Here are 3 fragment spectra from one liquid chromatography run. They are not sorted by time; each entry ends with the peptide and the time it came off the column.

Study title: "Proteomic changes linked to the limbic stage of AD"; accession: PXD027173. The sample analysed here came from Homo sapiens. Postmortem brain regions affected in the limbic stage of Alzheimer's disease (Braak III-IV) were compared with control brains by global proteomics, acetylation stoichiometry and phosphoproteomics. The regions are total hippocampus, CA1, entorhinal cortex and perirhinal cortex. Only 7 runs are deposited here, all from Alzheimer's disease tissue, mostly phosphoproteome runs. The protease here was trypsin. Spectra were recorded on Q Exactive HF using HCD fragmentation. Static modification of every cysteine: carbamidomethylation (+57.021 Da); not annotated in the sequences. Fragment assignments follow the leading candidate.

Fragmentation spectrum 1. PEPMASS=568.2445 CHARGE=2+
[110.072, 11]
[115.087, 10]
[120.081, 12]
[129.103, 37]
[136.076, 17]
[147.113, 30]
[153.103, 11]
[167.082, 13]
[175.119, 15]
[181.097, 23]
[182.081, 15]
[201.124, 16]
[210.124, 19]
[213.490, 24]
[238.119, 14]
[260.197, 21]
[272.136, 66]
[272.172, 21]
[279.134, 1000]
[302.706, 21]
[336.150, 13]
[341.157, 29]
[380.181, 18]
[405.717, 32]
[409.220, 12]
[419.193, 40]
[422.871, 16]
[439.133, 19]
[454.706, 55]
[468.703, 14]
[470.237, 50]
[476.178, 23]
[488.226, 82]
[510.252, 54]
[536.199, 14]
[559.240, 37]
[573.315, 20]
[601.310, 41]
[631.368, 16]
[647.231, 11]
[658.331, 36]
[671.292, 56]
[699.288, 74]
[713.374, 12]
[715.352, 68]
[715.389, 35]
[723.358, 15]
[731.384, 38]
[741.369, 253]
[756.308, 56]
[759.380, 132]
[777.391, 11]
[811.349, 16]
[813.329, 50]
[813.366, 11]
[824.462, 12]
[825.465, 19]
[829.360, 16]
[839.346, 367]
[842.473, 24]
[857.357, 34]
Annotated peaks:
182.081  y1+
279.134  y2+
380.181  y3+
272.136  b2+
439.133  b3+
699.288  b5+
756.308  b6+
857.357  b7+
419.193  y4-H2O+
341.157  b3-H3PO4+
488.226  b4-H3PO4+
601.310  b5-H3PO4+
658.331  b6-H3PO4+
759.380  b7-H3PO4+
839.346  b7-H2O+
468.703  b8-H2O++
671.292  a5+
829.360  a7+
559.240  parent-H2O++
120.081  immonium F
136.076  immonium Y
Leading candidate: RDS(ph)FIGTPY
Confidence in the match: very strong, 99%
Runners-up: -
RT (min): 89.6

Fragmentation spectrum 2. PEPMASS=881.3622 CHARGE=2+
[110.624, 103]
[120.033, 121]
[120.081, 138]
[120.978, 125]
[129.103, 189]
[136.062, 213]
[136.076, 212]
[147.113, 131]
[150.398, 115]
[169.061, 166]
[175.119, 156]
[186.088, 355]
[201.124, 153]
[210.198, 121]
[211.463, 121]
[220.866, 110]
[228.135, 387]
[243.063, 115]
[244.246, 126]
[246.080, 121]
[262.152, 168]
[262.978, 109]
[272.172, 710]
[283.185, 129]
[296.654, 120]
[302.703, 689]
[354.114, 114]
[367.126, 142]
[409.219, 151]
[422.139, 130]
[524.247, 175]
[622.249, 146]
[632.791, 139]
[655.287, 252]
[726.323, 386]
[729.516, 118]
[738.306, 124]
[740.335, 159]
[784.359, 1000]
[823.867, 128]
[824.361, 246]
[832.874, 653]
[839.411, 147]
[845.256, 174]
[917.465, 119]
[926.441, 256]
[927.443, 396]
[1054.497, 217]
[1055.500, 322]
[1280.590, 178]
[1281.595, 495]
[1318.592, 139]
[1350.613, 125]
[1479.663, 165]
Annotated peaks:
175.119  y1+
262.152  y2+
409.219  y3+
524.247  y4+
655.287  y5+
726.323  y6+
839.411  y7+
926.441  y8+
1054.497  y9+
1280.590  y11+
186.088  b2+
169.061  b2-NH3+
738.306  b7-H3PO4+
120.081  immonium F
Leading candidate: GQES(ph)PEQSLAMDFSR
Confidence in the match: very strong, 99%
Runners-up: -
RT (min): 105.7

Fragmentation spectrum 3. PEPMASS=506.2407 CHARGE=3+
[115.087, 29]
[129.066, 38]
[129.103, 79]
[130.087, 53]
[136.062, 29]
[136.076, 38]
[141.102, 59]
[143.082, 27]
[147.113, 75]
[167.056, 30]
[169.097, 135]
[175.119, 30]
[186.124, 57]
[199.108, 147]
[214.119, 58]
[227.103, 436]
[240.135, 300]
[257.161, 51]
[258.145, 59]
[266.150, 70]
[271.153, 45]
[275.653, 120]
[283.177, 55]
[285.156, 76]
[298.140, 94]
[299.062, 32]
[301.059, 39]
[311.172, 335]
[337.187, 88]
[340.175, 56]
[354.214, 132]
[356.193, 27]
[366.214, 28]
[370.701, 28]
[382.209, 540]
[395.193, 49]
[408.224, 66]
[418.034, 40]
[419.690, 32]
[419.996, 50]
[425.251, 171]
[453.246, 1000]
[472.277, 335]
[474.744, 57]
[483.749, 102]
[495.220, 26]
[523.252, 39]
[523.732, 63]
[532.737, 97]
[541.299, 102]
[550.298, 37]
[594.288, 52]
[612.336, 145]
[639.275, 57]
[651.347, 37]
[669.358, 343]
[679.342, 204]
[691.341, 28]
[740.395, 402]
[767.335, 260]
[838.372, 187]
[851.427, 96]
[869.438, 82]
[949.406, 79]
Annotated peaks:
147.113  y1+
472.277  y4+
639.275  y5+
767.335  y7+
838.372  y8+
419.690  y8++
532.737  y10++
169.097  b2+
240.135  b3+
311.172  b4+
382.209  b5+
453.246  b6+
550.298  b7+
679.342  b8+
129.103  y1-H2O+
130.087  y1-NH3+
258.145  y2-H2O+
541.299  y5-H3PO4+
271.153  y5-H3PO4++
612.336  y6-H3PO4+
669.358  y7-H3PO4+
740.395  y8-H3PO4+
370.701  y8-H3PO4++
869.438  y9-H3PO4+
949.406  y9-H2O+
483.749  y10-H3PO4++
523.732  y10-H2O++
141.102  a2+
283.177  a4+
354.214  a5+
425.251  a6+
651.347  a8+
115.087  internal AA-CO
129.066  internal AG
143.082  internal AA
199.108  internal PE-CO
214.119  internal AAA
227.103  internal PE
285.156  internal AAAA
298.140  internal APE
Leading candidate: PAAAAAPEAGAS(ph)PVEK
Confidence in the match: very strong, 99%
Runners-up: -
RT (min): 53.6